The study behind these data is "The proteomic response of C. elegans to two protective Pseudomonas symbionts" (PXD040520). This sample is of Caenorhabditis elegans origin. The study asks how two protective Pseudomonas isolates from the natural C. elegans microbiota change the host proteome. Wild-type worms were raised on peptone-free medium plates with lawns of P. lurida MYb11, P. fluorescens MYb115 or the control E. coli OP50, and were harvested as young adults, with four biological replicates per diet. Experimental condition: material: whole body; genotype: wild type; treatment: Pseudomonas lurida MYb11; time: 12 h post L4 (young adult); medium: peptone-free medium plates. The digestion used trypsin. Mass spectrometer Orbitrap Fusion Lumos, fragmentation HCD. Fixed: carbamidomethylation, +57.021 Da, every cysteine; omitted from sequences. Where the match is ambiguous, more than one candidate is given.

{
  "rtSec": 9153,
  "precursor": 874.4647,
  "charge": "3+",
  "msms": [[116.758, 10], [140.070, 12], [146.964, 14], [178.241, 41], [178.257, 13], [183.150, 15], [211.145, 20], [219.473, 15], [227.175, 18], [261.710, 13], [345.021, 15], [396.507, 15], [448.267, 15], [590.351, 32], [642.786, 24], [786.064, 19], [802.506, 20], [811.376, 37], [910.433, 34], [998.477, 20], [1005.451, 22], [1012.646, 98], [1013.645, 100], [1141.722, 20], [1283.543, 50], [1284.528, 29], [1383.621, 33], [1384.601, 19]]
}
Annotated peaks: 590.351 y6; 802.506 y8; 1012.646 y10; 811.376 b7; 910.433 b8; 1283.543 b11; 1013.645 y10 isotope
Likeliest peptide: KGYVTDM[Oxidation]VEEDVVQPLLVTASAIK
Reliability: probable
Runners-up: none
Modified residues: oxidation on M7 | Molecular formula: C116H193N27O39S | Monoisotopic mass: 2620.3670 Da | Precursor error: +2.0 ppm | Matched intensity: 48% | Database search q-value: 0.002 | Neutral mass: 2620.372 Da | Order taken from the database: K1-M7, E9-D11, V12-Q14, P15-L16, L17-V18, T19-K24